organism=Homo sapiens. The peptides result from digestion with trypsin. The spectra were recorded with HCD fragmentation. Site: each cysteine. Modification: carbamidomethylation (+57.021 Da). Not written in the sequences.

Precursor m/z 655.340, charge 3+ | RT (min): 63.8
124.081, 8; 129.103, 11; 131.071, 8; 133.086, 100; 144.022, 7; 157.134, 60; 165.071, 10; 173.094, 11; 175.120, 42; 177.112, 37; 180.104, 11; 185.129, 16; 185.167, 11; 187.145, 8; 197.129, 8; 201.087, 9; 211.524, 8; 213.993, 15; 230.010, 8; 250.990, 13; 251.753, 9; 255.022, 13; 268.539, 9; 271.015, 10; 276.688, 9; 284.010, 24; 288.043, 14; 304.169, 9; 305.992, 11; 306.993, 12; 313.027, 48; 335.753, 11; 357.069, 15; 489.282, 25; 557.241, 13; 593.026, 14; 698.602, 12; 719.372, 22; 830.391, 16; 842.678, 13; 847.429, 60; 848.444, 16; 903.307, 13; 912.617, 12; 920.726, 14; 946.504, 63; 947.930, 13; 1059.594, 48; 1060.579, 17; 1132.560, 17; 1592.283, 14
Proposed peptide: ALM[Oxidation]QSLNMLVQTEGKER
Probability: 0.60
Competing matches: ALMQSLNM[Oxidation]LVQTEGKER, probability 0.30
Too few site-determining ions to place the modification firmly.
Protein: Probable bifunctional dTTP/UTP pyrophosphatase/methyltransferase protein (ASMTL, O95671)
Organism: Homo sapiens
Observed mass: 1962.998 Da
Peak assignments (best match):
- a2, 157.134
- y1, 175.120
- b2, 185.129
- a3, 304.169
- y4, 489.282
- y6, 719.372
- y7, 847.429
- y8, 946.504
- y9, 1059.594